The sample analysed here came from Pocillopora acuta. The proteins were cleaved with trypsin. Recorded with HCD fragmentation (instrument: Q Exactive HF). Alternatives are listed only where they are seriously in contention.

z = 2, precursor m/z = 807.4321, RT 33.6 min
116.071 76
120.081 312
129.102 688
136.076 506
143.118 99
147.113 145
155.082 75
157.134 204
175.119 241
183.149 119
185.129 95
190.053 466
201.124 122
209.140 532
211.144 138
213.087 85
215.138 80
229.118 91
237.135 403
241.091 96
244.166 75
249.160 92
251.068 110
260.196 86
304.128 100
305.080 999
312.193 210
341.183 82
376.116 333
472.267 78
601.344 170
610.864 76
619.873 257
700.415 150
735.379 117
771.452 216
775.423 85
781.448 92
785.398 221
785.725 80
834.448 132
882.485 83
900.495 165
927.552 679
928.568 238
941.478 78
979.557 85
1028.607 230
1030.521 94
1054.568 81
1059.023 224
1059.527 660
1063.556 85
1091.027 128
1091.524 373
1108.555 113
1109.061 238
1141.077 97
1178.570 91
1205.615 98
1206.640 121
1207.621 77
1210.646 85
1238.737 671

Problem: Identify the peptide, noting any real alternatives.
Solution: [Acetyl]-M[Oxidation]DAPLTPELKAELK (90%)

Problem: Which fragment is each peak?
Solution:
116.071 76 none
120.081 312 none
129.102 688 y1-H2O
136.076 506 none
143.118 99 none
147.113 145 y1
155.082 75 none
157.134 204 none
175.119 241 none
183.149 119 none
185.129 95 none
190.053 466 b1
201.124 122 none
209.140 532 none
211.144 138 none
213.087 85 none
215.138 80 none
229.118 91 none
237.135 403 none
241.091 96 none
244.166 75 none
249.160 92 none
251.068 110 none
260.196 86 y2
304.128 100 none
305.080 999 b2
312.193 210 int. PLT
341.183 82 none
376.116 333 b3
472.267 78 none
601.344 170 none
610.864 76 y11-H2O(2+)
619.873 257 y11(2+)
700.415 150 none
735.379 117 none
771.452 216 none
775.423 85 prec-CH4SO(2+)
781.448 92 none
785.398 221 none
785.725 80 none
834.448 132 none
882.485 83 none
900.495 165 none
927.552 679 y8
928.568 238 none
941.478 78 none
979.557 85 none
1028.607 230 y9
1030.521 94 none
1054.568 81 none
1059.023 224 none
1059.527 660 none
1063.556 85 none
1091.027 128 none
1091.524 373 none
1108.555 113 none
1109.061 238 none
1141.077 97 none
1178.570 91 none
1205.615 98 none
1206.640 121 none
1207.621 77 none
1210.646 85 none
1238.737 671 y11

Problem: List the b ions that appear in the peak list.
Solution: b1, b2 and b3.

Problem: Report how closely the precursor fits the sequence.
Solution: The calculated m/z is 807.4264, so the error is +7.1 ppm.